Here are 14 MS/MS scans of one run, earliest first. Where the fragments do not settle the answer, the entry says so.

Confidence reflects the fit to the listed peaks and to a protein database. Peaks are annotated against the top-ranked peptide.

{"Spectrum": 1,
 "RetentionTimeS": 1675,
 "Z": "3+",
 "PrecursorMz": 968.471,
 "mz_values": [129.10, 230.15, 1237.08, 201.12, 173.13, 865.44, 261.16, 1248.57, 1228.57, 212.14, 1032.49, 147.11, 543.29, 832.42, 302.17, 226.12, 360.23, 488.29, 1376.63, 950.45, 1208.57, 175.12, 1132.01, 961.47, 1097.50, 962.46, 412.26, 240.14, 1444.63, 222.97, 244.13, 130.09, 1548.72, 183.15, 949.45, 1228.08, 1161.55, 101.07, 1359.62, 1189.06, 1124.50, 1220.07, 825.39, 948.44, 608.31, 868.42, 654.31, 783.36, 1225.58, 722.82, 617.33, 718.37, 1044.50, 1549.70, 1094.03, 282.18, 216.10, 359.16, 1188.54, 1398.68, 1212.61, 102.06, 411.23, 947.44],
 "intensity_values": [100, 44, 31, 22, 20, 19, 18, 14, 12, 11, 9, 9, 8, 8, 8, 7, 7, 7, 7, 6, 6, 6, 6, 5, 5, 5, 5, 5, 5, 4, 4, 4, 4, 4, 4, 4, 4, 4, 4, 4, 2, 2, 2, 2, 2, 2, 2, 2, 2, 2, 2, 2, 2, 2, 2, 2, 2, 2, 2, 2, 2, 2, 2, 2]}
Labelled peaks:
mz,ion
147.11,y1
261.16,y2
360.23,y3
488.29,y4
617.33,y5
718.37,y6
832.42,y7
1032.49,y9
1161.55,y10
1248.57,y11
1376.63,y12
1132.01,y20^2
1188.54,y21^2
1237.08,y22^2
201.12,b2
302.17,b3
1212.61,b11
1398.68,b13
129.10,y1-H2O
130.09,y1-NH3
244.13,y2-NH3
1359.62,y12-NH3
1228.08,y22-H2O^2
1228.57,y22-NH3^2
412.26,b4-H2O
173.13,a2
962.46,precursor-NH3^3
212.14,int. TK-H2O
216.10,int. QS
230.15,int. TK
282.18,int. PLA
359.16,int. TEQ
411.23,int. PLAE
654.31,int. PLAENE
101.07,Q immonium
102.06,E immonium
Match: SLTKPLAENEEGEKQSEAENTEQVNK at M+1 (0.90)
Mods: none
Theoretical neutral mass: 2901.3840 Da

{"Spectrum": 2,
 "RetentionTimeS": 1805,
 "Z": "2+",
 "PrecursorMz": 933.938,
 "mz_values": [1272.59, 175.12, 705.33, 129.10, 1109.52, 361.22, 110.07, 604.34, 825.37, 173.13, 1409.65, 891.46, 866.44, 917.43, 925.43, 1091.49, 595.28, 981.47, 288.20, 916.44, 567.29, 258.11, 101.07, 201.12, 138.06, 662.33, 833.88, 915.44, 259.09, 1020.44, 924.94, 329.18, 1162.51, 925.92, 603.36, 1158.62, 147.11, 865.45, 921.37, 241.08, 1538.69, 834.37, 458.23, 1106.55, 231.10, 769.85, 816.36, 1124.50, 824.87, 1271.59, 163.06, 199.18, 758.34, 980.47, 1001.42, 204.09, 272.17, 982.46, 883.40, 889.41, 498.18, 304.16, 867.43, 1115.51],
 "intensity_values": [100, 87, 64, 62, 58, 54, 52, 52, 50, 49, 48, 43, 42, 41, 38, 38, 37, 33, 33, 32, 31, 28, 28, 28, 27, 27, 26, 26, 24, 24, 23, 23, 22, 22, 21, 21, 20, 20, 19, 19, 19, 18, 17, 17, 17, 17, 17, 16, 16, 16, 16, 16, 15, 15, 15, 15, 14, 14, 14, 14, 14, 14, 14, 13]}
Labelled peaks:
mz,ion
175.12,y1
361.22,y3
604.34,y5
866.44,y7
981.47,y8
1109.52,y9
1272.59,y10
1409.65,y11
705.33,y11^2
1538.69,y12
769.85,y12^2
833.88,y13^2
883.40,y14^2
201.12,b2
329.18,b3
458.23,b4
595.28,b5
824.87,y13-H2O^2
825.37,y13-NH3^2
173.13,a2
567.29,a5
924.94,precursor-H2O^2
925.43,precursor-NH3^2
258.11,int. QE
101.07,Q immonium
110.07,H immonium
Match: TVQEHYQDFDKN[Deamidated]SVR (0.99)
Mods: deamidation on N12
Theoretical neutral mass: 1865.8544 Da

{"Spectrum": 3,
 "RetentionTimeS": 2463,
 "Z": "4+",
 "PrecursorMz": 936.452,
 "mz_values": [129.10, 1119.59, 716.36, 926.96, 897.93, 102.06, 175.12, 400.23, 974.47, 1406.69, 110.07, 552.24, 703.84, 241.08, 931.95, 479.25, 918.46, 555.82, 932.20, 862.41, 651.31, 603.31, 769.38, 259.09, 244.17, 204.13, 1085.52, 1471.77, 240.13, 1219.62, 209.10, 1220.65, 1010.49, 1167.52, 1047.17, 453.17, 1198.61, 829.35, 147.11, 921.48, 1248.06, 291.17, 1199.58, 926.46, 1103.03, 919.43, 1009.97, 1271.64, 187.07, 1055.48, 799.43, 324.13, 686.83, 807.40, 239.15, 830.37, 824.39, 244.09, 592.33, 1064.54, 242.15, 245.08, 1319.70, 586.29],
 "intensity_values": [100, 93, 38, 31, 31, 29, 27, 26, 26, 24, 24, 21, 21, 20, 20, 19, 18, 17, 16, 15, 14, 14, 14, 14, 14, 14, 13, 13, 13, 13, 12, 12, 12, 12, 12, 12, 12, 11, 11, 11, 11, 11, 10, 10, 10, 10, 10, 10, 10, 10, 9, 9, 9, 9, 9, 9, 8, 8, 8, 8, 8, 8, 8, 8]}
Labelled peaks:
mz,ion
147.11,y1
204.13,y2
291.17,y3
479.25,y5
592.33,y6
921.48,y9
1119.59,y11
974.47,y18^2
1009.97,y19^2
1103.03,y21^2
824.39,y23^3
1047.17,y29^3
603.31,b6
799.43,b8
1271.64,b12
769.38,b14^2
862.41,b16^2
897.93,b17^2
1248.06,b23^2
129.10,y1-H2O
586.29,b6-NH3
931.95,precursor-NH3^4
324.13,int. HEG
453.17,int. HEGE
102.06,E immonium
110.07,H immonium
932.20,precursor-NH3^4 13C
Match: KSSSVNPVLEETHEGEAPGC[Carbamidomethyl]EEQKPTSEILSTSGK at M+1 (0.90)
Mods: carbamidomethylation on C20
Theoretical neutral mass: 3740.7687 Da

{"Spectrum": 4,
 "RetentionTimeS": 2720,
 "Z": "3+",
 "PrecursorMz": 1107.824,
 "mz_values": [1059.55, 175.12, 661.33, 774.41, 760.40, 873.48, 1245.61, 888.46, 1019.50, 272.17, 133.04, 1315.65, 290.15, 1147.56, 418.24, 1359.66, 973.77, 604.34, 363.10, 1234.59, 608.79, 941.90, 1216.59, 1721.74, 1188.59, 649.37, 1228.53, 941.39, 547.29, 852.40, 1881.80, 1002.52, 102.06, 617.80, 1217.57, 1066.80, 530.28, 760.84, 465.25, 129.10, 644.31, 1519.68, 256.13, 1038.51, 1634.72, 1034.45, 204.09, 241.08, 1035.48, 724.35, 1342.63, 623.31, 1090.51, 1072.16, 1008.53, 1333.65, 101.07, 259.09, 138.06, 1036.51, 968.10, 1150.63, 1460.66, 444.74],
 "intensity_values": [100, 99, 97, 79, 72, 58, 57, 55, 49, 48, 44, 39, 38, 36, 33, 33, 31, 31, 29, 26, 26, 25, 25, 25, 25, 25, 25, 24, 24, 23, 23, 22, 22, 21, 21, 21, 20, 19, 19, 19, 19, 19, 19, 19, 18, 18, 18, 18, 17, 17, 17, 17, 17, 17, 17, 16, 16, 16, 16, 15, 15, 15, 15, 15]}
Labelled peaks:
mz,ion
175.12,y1
290.15,y2
418.24,y3
547.29,y4
661.33,y5
774.41,y6
873.48,y7
1002.52,y8
1059.55,y9
530.28,y9^2
1188.59,y10
1245.61,y11
623.31,y11^2
1359.66,y12
1519.68,y13
1634.72,y14
1721.74,y15
1881.80,y16
941.39,y16^2
1034.45,y18^2
644.31,y5-NH3
1342.63,y12-NH3
363.10,int. C[Carbamidomethyl]SD
101.07,Q immonium
102.06,E immonium
133.04,C(cam) immonium
Match: [Acetyl]-QLAPGMVQQMQSVC[Carbamidomethyl]SDC[Carbamidomethyl]NGEGEVINEKDR (0.99)
Mods: acetylation on the N-terminus, carbamidomethylation on C14 and carbamidomethylation on C17
Theoretical neutral mass: 3320.4530 Da

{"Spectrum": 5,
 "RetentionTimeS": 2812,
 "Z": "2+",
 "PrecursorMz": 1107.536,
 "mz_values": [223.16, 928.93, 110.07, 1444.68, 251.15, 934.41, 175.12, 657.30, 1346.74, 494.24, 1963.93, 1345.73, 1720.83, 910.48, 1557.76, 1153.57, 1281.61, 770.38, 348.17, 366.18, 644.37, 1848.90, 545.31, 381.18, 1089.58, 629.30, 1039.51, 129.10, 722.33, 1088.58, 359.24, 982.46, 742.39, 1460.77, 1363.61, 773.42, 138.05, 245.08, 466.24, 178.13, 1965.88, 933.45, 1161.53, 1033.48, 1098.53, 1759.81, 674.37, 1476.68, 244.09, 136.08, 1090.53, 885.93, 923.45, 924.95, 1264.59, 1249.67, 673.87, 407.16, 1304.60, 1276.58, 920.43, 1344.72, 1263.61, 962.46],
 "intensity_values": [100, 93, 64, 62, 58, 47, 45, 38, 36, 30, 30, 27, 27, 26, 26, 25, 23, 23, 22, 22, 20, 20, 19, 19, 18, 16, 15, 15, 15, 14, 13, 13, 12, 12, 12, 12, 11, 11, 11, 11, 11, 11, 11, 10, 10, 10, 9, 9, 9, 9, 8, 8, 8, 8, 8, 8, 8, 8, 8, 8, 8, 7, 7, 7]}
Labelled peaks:
mz,ion
175.12,y1
359.24,y3
545.31,y5
644.37,y6
773.42,y7
910.48,y8
1039.51,y9
1153.57,y10
1281.61,y11
1444.68,y12
1557.76,y13
1720.83,y14
1848.90,y16
924.95,y16^2
1963.93,y17
982.46,y17^2
251.15,b2
366.18,b3
494.24,b5
657.30,b6
770.38,b7
933.45,b8
1304.60,b11
1263.61,y11-H2O
1264.59,y11-NH3
348.17,b3-H2O
223.16,a2
466.24,a5
629.30,a6
742.39,a7
1098.53,precursor-H2O^2
244.09,int. NE
407.16,int. DGAY
110.07,H immonium
136.08,Y immonium
Match: HIDGAYIYQNEHEVGEAIR (0.99)
Mods: none
Theoretical neutral mass: 2213.0501 Da

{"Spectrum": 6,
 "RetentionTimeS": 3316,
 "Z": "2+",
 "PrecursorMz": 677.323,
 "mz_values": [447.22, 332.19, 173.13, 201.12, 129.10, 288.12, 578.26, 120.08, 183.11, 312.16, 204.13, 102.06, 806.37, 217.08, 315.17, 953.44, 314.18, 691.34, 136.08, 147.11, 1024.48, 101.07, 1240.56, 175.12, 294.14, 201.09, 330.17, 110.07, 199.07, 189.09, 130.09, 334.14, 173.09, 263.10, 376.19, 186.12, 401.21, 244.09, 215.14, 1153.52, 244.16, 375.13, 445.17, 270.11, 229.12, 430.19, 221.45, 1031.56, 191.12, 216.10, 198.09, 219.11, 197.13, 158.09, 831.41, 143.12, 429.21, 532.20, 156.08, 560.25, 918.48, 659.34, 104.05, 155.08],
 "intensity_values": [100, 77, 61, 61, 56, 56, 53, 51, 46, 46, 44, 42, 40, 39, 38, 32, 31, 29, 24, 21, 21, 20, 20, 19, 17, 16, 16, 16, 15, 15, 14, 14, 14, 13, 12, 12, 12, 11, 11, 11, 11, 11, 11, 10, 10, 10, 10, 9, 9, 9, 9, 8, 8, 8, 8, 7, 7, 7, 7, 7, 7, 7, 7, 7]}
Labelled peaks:
mz,ion
147.11,y1
204.13,y2
332.19,y3
447.22,y4
578.26,y5
691.34,y6
806.37,y7
953.44,y8
1024.48,y9
1153.52,y10
1240.56,y11
201.12,b2
330.17,b3
401.21,b4
129.10,y1-H2O
130.09,y1-NH3
186.12,y2-H2O
314.18,y3-H2O
315.17,y3-NH3
429.21,y4-H2O
430.19,y4-NH3
183.11,b2-H2O
312.16,b3-H2O
173.13,a2
173.09,int. EA-CO
189.09,int. SE-CO
191.12,int. AF-CO
199.07,int. SE-H2O
201.09,int. EA
216.10,int. N[Deamidated]Q-CO
217.08,int. SE
219.11,int. AF
229.12,int. DL
244.09,int. N[Deamidated]Q
263.10,int. FD
270.11,int. SEA-H2O
288.12,int. SEA
334.14,int. AFD
375.13,int. MN[Deamidated]Q
376.19,int. FDL
101.07,Q immonium
102.06,E immonium
104.05,M immonium
120.08,F immonium
Match: ISEAFDLMN[Deamidated]QGK (0.99)
Mods: deamidation on N9
Theoretical neutral mass: 1352.6282 Da

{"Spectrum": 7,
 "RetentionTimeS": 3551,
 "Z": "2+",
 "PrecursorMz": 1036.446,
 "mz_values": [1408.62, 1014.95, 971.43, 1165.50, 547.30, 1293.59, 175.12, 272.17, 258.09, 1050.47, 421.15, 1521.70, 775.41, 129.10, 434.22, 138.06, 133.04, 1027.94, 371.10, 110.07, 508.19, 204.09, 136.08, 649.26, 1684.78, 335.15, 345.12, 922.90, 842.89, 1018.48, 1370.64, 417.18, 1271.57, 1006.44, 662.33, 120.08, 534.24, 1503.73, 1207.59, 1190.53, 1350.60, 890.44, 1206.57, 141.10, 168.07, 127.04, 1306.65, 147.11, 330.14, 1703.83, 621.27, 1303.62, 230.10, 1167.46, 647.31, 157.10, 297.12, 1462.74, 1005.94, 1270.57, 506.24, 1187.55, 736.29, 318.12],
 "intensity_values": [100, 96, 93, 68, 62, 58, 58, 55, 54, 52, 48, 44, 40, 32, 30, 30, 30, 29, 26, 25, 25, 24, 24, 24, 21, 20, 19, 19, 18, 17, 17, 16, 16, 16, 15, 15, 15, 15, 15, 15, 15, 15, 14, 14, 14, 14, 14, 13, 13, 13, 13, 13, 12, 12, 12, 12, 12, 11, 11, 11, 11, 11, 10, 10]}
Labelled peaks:
mz,ion
175.12,y1
335.15,y2
434.22,y3
547.30,y4
662.33,y5
775.41,y6
890.44,y7
1050.47,y8
1165.50,y9
1293.59,y10
1408.62,y11
1521.70,y12
1684.78,y13
842.89,y13^2
922.90,y14^2
971.43,y15^2
318.12,y2-NH3
1027.94,precursor-NH3^2
230.10,int. PC[Carbamidomethyl]-CO
258.09,int. PC[Carbamidomethyl]
421.15,int. PC[Carbamidomethyl]Y
534.24,int. PC[Carbamidomethyl]YI
649.26,int. PC[Carbamidomethyl]YID
133.04,C(cam) immonium
136.08,Y immonium
Match: [Carbamyl]-SPC[Carbamidomethyl]YIDKDC[Carbamidomethyl]DLDIVC[Carbamidomethyl]R (0.99)
Mods: carbamylation on the N-terminus, carbamidomethylation on C3, carbamidomethylation on C9 and carbamidomethylation on C15
Theoretical neutral mass: 2070.8809 Da

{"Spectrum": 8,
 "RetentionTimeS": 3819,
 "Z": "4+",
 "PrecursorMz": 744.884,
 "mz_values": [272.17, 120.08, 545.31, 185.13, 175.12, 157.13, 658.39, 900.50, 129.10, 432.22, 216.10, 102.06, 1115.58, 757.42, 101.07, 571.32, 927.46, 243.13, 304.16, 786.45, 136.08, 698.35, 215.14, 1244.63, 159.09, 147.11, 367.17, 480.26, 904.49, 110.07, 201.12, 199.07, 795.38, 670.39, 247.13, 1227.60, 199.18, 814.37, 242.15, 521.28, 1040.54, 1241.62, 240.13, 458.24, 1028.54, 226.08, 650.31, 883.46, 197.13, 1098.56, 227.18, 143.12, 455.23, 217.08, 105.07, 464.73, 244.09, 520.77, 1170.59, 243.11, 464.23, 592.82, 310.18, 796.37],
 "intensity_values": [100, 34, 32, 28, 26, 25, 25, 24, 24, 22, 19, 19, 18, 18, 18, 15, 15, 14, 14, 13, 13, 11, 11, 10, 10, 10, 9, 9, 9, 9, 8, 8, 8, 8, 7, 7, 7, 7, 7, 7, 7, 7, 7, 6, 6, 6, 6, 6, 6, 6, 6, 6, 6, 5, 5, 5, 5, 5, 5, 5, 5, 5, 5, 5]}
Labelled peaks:
mz,ion
175.12,y1
304.16,y2
432.22,y3
545.31,y4
658.39,y5
786.45,y6
900.50,y7
1028.54,y8
1115.58,y9
1244.63,y10
185.13,b2
883.46,y7-NH3
1098.56,y9-NH3
1227.60,y10-NH3
157.13,a2
101.07,Q immonium
102.06,E immonium
120.08,F immonium
Match: LASSEGFQKPSASLSQLESQNQLLQER at M+1 (0.90)
Mods: none
Theoretical neutral mass: 2974.4996 Da
Probable co-eluting peptide: TQHIWESDSNEFSVIADPR, 3+, precursor 744.35. Ions: y2 272.17, b3 367.17, y4 458.24, b4 480.26, y5 571.32, y7 757.42, b6 795.38, y8 904.49

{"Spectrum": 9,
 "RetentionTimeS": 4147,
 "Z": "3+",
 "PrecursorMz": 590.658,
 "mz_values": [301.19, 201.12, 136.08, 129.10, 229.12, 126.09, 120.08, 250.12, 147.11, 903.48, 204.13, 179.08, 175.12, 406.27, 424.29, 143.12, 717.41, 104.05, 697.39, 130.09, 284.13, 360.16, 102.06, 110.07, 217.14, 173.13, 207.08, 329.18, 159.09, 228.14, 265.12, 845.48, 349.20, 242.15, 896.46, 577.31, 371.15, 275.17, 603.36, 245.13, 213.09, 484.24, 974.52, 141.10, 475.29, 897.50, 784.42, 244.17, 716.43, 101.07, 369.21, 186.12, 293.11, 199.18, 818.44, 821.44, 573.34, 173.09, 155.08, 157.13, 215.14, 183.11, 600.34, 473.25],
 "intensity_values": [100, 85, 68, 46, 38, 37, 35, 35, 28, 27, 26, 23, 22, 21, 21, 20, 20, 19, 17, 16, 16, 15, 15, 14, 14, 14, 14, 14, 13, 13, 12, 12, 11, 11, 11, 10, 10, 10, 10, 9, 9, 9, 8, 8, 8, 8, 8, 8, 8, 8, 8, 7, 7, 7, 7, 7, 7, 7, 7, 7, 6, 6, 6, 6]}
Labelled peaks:
mz,ion
147.11,y1
204.13,y2
301.19,y3
600.34,y6
697.39,y7
349.20,y7^2
784.42,y8
897.50,y9
229.12,b2
360.16,b3
473.25,b4
129.10,y1-H2O
130.09,y1-NH3
186.12,y2-H2O
577.31,b11-NH3^2
201.12,a2
284.13,int. PDA
371.15,int. SPDA
104.05,M immonium
Match: DIMLATGK[Carbamyl]LSPDAIPGK (0.55); or [Carbamyl]-DIMLATGKLSPDAIPGK (0.35)
The doubt is over which residue is modified.

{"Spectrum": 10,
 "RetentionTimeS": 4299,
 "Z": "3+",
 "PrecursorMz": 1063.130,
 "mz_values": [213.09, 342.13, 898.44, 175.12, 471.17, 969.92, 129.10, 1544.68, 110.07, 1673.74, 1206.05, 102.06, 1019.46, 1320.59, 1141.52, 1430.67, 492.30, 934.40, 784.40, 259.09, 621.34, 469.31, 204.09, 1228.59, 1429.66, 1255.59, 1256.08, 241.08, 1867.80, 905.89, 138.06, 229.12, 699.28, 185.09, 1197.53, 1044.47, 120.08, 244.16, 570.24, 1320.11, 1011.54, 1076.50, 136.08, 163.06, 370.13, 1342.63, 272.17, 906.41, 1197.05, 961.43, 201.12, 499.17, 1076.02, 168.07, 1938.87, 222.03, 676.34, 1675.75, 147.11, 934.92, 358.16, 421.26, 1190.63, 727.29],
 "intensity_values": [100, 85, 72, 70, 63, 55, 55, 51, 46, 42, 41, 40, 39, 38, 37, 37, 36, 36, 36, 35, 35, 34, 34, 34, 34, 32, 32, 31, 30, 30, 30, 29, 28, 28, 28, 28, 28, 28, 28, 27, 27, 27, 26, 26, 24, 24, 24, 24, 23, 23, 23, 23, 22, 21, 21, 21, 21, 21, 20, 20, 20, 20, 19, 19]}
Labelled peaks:
mz,ion
175.12,y1
421.26,y3
492.30,y4
621.34,y5
784.40,y6
898.44,y7
1011.54,y8
1228.59,y10
1342.63,y11
1429.66,y12
1544.68,y13
1673.74,y14
905.89,y15^2
1867.80,y16
934.40,y16^2
1938.87,y17
969.92,y17^2
1019.46,y18^2
1076.02,y19^2
1141.52,y20^2
1206.05,y21^2
1255.59,y22^2
1320.11,y23^2
1320.59,b11
961.43,y17-NH3^2
1197.05,y21-H2O^2
1197.53,y21-NH3^2
201.12,int. EV-CO
229.12,int. EV
241.08,int. EE-H2O
259.09,int. EE
358.16,int. EEV
102.06,E immonium
110.07,H immonium
120.08,F immonium
136.08,Y immonium
1430.67,y12 13C
Match: [Acetyl]-M[Oxidation]TEEEVEMLVAGHEDSNGC[Carbamidomethyl]INYEAFVR (0.99)
Mods: acetylation on the N-terminus, oxidation on M1 and carbamidomethylation on C19
Theoretical neutral mass: 3186.3580 Da

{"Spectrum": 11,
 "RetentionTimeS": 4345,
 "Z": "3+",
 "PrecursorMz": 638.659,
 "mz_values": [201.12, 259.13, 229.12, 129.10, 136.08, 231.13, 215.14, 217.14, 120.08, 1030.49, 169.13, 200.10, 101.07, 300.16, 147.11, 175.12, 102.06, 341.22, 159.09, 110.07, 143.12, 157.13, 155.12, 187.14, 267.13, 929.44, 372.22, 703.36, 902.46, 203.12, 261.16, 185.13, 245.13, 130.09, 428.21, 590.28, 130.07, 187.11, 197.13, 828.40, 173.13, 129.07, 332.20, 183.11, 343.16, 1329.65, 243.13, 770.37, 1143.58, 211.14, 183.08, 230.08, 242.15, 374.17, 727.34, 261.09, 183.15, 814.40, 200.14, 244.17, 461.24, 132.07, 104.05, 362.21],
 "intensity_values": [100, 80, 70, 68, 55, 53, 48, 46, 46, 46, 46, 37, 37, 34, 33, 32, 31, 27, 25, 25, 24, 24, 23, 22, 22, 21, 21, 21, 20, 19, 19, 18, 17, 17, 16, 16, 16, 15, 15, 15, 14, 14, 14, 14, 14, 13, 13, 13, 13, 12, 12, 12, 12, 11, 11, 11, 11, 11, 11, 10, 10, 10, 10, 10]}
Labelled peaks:
mz,ion
147.11,y1
261.16,y2
332.20,y3
461.24,y4
590.28,y5
703.36,y6
902.46,y8
229.12,b2
300.16,b3
428.21,b4
770.37,b7
129.10,y1-H2O
130.09,y1-NH3
814.40,y7-NH3
201.12,a2
343.16,int. IND
101.07,Q immonium
102.06,E immonium
Match: DLAQINDLQAQLEEANK at M+1 (0.90)
Mods: none
Theoretical neutral mass: 1911.9538 Da

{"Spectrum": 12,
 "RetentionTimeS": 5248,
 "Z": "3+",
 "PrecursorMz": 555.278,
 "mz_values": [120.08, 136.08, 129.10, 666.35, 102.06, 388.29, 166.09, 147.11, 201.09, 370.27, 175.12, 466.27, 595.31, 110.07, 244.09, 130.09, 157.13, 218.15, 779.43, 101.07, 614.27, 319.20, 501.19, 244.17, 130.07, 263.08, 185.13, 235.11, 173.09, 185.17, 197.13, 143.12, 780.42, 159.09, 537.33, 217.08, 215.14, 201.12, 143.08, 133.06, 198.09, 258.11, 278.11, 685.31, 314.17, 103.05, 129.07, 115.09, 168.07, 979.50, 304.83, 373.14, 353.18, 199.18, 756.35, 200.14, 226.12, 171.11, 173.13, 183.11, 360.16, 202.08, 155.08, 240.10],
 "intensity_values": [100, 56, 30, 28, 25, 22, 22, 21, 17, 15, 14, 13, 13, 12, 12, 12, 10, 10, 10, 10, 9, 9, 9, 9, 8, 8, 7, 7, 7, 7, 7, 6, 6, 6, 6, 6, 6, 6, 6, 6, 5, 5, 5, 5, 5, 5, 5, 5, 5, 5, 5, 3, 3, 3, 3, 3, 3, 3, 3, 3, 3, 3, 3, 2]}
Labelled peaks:
mz,ion
147.11,y1
218.15,y2
319.20,y3
466.27,y4
595.31,y5
666.35,y6
779.43,y7
979.50,y9
244.09,b2
373.14,b3
501.19,b4
614.27,b5
685.31,b6
756.35,b7
129.10,y1-H2O
130.09,y1-NH3
200.14,y2-H2O
201.12,y2-NH3
314.17,int. AEL
101.07,Q immonium
102.06,E immonium
120.08,F immonium
Match: N[Deamidated]QEQLAAELAEFTAK (0.75); or NQ[Deamidated]EQLAAELAEFTAK (0.20)
The doubt is over which residue is modified.

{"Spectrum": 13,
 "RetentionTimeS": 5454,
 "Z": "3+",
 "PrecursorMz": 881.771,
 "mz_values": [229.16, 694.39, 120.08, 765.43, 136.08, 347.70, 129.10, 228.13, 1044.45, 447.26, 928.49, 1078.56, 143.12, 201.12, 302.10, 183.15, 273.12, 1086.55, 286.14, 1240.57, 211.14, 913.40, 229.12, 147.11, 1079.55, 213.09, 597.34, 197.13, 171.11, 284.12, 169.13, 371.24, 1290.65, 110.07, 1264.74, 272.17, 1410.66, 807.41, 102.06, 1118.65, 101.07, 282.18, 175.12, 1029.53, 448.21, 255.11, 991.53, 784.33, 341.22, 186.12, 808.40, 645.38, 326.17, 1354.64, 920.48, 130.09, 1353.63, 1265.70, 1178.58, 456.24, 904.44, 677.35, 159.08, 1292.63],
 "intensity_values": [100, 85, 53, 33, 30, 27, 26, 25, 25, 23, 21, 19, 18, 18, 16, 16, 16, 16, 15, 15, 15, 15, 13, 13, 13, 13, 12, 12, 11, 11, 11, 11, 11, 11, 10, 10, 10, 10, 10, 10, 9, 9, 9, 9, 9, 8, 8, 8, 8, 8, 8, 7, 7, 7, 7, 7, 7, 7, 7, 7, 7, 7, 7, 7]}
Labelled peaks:
mz,ion
175.12,y1
272.17,y2
371.24,y3
186.12,y3^2
597.34,y5
694.39,y6
347.70,y6^2
765.43,y7
928.49,y8
1029.53,y9
1086.55,y10
1290.65,y12
229.12,b2
913.40,b8
1044.45,b9
1240.57,b11
1353.63,b12
1410.66,b13
677.35,y6-NH3
456.24,y8-NH3^2
448.21,b8-H2O^2
201.12,a2
143.12,int. LG-CO
159.08,int. GT
169.13,int. PV-CO
171.11,int. LG
197.13,int. PV
326.17,int. PEV
102.06,E immonium
110.07,H immonium
120.08,F immonium
136.08,Y immonium
1354.64,b12 13C
Match: VELN[Deamidated]DGHFMPVLGFGTYAPPEVPR (0.99)
Mods: deamidation on N4
Theoretical neutral mass: 2642.2839 Da

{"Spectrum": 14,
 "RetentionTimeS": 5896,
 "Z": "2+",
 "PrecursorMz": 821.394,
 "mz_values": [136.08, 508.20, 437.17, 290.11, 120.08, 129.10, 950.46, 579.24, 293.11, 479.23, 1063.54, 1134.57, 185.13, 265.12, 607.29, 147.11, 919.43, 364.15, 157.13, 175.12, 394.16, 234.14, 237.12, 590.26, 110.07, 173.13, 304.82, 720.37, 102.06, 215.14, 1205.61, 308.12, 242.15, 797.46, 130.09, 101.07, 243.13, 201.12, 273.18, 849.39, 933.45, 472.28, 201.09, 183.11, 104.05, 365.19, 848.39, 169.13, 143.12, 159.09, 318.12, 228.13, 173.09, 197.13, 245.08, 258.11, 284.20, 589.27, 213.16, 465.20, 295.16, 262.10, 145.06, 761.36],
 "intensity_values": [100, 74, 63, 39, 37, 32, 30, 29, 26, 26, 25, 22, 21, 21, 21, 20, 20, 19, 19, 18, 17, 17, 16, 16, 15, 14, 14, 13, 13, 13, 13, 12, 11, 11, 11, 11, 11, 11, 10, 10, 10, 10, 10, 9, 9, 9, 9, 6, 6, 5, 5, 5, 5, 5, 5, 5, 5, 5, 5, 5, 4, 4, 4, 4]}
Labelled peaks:
mz,ion
147.11,y1
234.14,y2
365.19,y3
479.23,y4
607.29,y5
720.37,y6
950.46,y8
1063.54,y9
1134.57,y10
1205.61,y11
145.06,b1
308.12,b2
437.17,b3
508.20,b4
579.24,b5
129.10,y1-H2O
130.09,y1-NH3
589.27,y5-H2O
590.26,y5-NH3
290.11,b2-H2O
157.13,int. AL-CO
173.09,int. EA-CO
185.13,int. AL
197.13,int. TI-H2O
201.09,int. EA
215.14,int. TI
242.15,int. IQ
243.13,int. LE
265.12,int. YE-CO
293.11,int. YE
364.15,int. YEA
101.07,Q immonium
102.06,E immonium
104.05,M immonium
136.08,Y immonium
Match: [Carbamyl]-TYEAALETIQNMSK (0.99)
Mods: carbamylation on the N-terminus
Theoretical neutral mass: 1640.7716 Da

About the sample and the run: The origin of the sample is Homo sapiens. Experimental condition: material: liver tissue; method: LC-MS/MS, Q Exactive HF. enzyme=trypsin. Fragmentation: HCD.